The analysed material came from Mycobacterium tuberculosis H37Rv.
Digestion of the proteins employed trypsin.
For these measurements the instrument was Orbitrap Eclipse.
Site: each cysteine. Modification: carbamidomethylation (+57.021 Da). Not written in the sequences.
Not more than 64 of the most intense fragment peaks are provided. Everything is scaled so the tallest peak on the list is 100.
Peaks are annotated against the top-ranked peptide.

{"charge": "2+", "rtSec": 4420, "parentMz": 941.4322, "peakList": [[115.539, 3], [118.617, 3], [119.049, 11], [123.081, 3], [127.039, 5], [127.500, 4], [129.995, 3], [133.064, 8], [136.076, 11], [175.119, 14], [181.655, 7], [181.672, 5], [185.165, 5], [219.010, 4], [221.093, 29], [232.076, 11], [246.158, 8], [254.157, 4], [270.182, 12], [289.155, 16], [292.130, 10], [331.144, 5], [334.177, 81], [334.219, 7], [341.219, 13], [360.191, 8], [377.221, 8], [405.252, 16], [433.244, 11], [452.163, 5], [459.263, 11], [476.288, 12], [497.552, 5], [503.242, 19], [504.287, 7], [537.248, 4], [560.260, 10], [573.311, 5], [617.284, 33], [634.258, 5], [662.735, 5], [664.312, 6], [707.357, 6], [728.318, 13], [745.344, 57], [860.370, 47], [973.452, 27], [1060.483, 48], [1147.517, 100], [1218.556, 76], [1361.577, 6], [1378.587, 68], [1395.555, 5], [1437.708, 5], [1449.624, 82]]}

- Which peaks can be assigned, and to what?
  175.119 is y1; 246.158 is y2; 503.242 is y4; 560.260 is y5; 617.284 is y6; 745.344 is y7; 860.370 is y8; 973.452 is y9; 1060.483 is y10; 1147.517 is y11; 1218.556 is y12; 1378.587 is y13; 1449.624 is y14; 221.093 is b2; 334.177 is b3; 433.244 is b4; 504.287 is b5; 664.312 is b6; 728.318 is y7-NH3; 405.252 is a4; 476.288 is a5; 232.076 is int(AC); 270.182 is int(GLV); 331.144 is int(VAC); 341.219 is int(GLVA); 136.076 is Y immonium

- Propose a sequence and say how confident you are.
  YGLVACASSLDQGGPCAR (99%)

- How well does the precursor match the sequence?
  That is an error of -0.6 ppm, since the calculated m/z is 941.4327.

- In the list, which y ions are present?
  y1, y2, y4, y5, y6, y7, y8, y9, y10, y11, y12, y13 and y14.

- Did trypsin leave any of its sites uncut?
  Zero missed sites.